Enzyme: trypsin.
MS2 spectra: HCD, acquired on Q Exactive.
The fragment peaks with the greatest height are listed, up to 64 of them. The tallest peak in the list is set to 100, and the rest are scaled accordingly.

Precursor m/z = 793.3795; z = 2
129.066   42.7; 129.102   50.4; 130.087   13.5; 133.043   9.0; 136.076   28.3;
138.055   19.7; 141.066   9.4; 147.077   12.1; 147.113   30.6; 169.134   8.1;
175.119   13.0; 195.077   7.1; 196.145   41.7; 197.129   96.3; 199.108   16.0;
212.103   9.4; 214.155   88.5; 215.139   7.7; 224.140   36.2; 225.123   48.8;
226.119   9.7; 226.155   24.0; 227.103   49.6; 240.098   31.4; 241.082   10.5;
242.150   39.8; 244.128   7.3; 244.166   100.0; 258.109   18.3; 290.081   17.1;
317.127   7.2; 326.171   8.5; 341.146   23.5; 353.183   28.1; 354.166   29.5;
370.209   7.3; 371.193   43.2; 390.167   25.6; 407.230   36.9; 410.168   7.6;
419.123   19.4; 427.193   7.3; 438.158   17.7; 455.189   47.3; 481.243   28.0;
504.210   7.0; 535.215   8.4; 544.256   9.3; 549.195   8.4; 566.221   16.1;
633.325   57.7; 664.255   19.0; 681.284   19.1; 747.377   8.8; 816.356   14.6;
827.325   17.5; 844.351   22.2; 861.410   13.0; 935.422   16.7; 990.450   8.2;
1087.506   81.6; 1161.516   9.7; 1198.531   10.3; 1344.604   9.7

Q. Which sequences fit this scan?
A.
#1 QLEQPENNPEYPK: confident

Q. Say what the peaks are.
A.
y1-H2O: 129.102
y1-NH3: 130.087
imm Y: 136.076
y1: 147.113
PE-CO internal: 199.108
NP internal: 212.103
a2: 214.155
b2-H2O: 224.140
b2-NH3: 225.123
QP internal: 226.119
y2-H2O: 226.155
PE internal: 227.103
EQ-H2O internal: 240.098
b2: 242.150
y2: 244.166
EQ internal: 258.109
PEN internal: 341.146
b3-H2O: 353.183
b3-NH3: 354.166
b3: 371.193
PEY internal: 390.167
y3: 407.230
PENN internal: 455.189
b4-H2O: 481.243
NPEY internal: 504.210
y9 2+: 544.256
y5: 633.325
PENNPE internal: 681.284
y7: 861.410
b8-H2O: 935.422
y8: 990.450
y9: 1087.506
b10-H2O: 1161.516
y10-NH3: 1198.531
y11: 1344.604

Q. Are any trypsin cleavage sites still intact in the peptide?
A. None.

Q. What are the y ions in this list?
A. y1, y2, y3, y5, y7, y8, y9 and y11.

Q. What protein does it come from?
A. Type I restriction enzyme endonuclease subunit (hsdR-1, Q73QS7), residues 953 to 965.